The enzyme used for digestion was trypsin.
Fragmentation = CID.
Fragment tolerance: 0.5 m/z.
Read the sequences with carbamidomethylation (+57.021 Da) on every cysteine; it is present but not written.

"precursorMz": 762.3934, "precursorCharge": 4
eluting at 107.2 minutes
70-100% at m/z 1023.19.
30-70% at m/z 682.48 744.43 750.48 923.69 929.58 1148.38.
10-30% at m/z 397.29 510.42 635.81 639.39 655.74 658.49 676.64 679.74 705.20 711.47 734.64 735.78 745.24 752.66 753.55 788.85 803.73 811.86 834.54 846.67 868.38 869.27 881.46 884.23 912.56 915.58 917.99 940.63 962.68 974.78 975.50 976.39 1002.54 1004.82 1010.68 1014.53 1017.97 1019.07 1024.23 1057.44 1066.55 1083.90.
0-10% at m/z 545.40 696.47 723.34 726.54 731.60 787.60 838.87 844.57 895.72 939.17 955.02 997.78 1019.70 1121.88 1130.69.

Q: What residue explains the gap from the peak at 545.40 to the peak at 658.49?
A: They sit 113.09 apart, and that matches leucine or isoleucine (L/I) (residue mass 113.08).

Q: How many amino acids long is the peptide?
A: A total of 28 residues.

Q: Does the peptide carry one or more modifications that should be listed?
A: Yes, modified as follows: a heavy SILAC label on K28.

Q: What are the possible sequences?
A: FIQGVIEGASPASNVTSHQLEELELNQK[+8.0142]
Confidence: 0.99

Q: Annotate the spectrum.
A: y18++ (1023.19); y18+++ (682.48); b22++ (1148.38); y26+++ (929.58); b9 (915.58); y6 (752.66); y5 (639.39); y7 (881.46); b10 (1002.54); b21++ (1083.90); b20++ (1019.07); y17++ (974.78); b19++ (962.68); b6 (658.49); y4 (510.42); y19++ (1066.55); y3 (397.29); y15++ (895.72); y16++ (939.17); y21++ (1130.69); b7 (787.60); b5 (545.40); b8 (844.57)

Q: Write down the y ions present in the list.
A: y3, y4, y5, y6, y7, y15, y16, y17, y18, y19, y21 and y26.